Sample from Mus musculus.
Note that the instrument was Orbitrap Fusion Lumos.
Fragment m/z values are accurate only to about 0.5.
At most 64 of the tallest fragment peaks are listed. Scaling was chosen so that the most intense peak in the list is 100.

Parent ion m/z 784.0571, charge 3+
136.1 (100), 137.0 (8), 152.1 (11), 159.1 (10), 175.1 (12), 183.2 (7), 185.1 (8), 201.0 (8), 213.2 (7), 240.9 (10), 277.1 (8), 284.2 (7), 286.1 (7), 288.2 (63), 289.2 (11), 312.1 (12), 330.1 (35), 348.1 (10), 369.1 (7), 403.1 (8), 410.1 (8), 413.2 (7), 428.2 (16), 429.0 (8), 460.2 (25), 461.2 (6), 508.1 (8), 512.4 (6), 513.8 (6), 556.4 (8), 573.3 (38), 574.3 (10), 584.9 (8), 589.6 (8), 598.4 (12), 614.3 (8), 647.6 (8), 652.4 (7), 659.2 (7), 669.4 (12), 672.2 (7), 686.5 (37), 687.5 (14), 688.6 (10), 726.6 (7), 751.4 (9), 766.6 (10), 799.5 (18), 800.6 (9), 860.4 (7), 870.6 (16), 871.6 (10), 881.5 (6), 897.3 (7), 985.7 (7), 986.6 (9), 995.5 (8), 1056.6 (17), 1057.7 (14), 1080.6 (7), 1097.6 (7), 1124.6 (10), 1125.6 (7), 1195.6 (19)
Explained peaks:
175.1 y1
288.2 y2
403.1 y3
460.2 y4
573.3 y5
686.5 y6
799.5 y7
870.6 y8
985.7 y9
1056.6 y10
614.3 y12^2+
213.2 b2
428.2 b4
652.4 b6
995.5 b9
1124.6 b10
1195.6 b11
598.4 b11^2+
556.4 y5-NH3
1097.6 b11-H3PO4
185.1 a2
461.2 y4 isotope
574.3 y5 isotope
687.5 y6 isotope
800.6 y7 isotope
871.6 y8 isotope
1125.6 b10 isotope
Peptide call: VLNTGS[Phospho]DVEEAVADALLLGDIR 75%; alternatively VLNT[Phospho]GSDVEEAVADALLLGDIR 25%
Species: Mus musculus